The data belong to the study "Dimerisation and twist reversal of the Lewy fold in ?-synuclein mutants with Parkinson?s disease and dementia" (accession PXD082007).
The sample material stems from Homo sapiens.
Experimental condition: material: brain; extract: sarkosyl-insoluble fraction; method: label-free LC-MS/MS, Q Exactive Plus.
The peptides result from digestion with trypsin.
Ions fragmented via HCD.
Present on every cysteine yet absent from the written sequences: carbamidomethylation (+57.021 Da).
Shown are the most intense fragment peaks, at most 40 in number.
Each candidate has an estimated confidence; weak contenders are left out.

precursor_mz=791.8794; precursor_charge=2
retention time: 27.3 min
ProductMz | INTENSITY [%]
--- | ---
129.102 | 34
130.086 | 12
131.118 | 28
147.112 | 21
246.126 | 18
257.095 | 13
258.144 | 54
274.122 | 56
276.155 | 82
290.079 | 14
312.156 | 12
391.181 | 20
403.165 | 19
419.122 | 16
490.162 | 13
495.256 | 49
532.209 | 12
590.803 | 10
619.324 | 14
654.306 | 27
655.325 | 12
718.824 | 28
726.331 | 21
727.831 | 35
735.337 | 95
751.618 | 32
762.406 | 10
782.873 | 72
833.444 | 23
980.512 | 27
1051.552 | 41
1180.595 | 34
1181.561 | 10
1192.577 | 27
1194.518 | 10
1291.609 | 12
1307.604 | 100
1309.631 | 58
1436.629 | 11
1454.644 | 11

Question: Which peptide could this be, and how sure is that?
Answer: ICEEAFARSKDEK, 99%

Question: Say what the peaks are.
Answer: b11 = 1307.604, y12(2+) = 735.337, y2 = 276.155, precursor-H2O(2+) = 782.873, y11 = 1309.631, b2 = 274.122, y2-H2O = 258.144, y9 = 1051.552, y10 = 1180.595, y1-H2O = 129.102, b12(2+) = 718.824, b10 = 1192.577, y8 = 980.512, b11(2+) = 654.306, y7 = 833.444, y1 = 147.112, y12-H2O(2+) = 726.331, y3 = 391.181, b3 = 403.165, a2 = 246.126, internal CEE = 419.122, internal CE = 290.079, internal CEEA = 490.162, y11(2+) = 655.325, y1-NH3 = 130.086, y11-H2O = 1291.609, b4 = 532.209, b12 = 1436.629, y10(2+) = 590.803, y6 = 762.406

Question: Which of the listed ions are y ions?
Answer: y1, y2, y3, y6, y7, y8, y9, y10, y11 and y12.

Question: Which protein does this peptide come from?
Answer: 2-oxoglutarate dehydrogenase complex component E1 (OGDH, Q02218), residues 565 to 577.

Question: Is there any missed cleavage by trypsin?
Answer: Yes, 2: after R8 and K10.